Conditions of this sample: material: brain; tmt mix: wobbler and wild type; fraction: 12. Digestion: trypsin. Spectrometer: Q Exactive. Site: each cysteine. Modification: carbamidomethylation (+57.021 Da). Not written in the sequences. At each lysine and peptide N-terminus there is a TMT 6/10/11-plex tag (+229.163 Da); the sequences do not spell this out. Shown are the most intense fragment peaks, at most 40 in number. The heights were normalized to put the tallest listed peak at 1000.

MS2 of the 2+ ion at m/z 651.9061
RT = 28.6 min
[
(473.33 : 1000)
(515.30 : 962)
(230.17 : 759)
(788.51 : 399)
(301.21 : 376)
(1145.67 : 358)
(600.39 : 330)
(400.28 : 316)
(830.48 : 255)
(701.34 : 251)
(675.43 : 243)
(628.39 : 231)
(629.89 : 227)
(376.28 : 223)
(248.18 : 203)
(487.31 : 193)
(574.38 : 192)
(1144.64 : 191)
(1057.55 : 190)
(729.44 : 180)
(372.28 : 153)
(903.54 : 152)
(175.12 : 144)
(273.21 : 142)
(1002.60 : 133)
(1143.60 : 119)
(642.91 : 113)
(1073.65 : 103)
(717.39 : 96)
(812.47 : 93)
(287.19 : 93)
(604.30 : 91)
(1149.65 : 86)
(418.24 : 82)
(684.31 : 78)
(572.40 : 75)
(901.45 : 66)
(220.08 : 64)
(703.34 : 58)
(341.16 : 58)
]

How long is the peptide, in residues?
Number of residues: 8.

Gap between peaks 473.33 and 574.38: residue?
The gap amounts to 101.05; the matching residue is threonine (T) at residue mass 101.05.

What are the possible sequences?
AVDITTPK (99%)

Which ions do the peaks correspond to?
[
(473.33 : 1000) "y2"
(515.30 : 962) "b3"
(230.17 : 759) "tag ion"
(788.51 : 399) "y5"
(301.21 : 376) "b1"
(1145.67 : 358) "?"
(600.39 : 330) "a4"
(400.28 : 316) "b2"
(830.48 : 255) "b6"
(701.34 : 251) "?"
(675.43 : 243) "y4"
(628.39 : 231) "b4"
(629.89 : 227) "?"
(376.28 : 223) "y1"
(248.18 : 203) "?"
(487.31 : 193) "a3"
(574.38 : 192) "y3"
(1144.64 : 191) "?"
(1057.55 : 190) "?"
(729.44 : 180) "b5"
(372.28 : 153) "a2"
(903.54 : 152) "y6"
(175.12 : 144) "?"
(273.21 : 142) "a1"
(1002.60 : 133) "y7"
(1143.60 : 119) "?"
(642.91 : 113) "?"
(1073.65 : 103) "?"
(717.39 : 96) "?"
(812.47 : 93) "b6-H2O"
(287.19 : 93) "?"
(604.30 : 91) "?"
(1149.65 : 86) "?"
(418.24 : 82) "?"
(684.31 : 78) "?"
(572.40 : 75) "?"
(901.45 : 66) "?"
(220.08 : 64) "?"
(703.34 : 58) "?"
(341.16 : 58) "?"
]

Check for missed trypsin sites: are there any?
Zero missed sites.

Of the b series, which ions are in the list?
b1, b2, b3, b4, b5 and b6.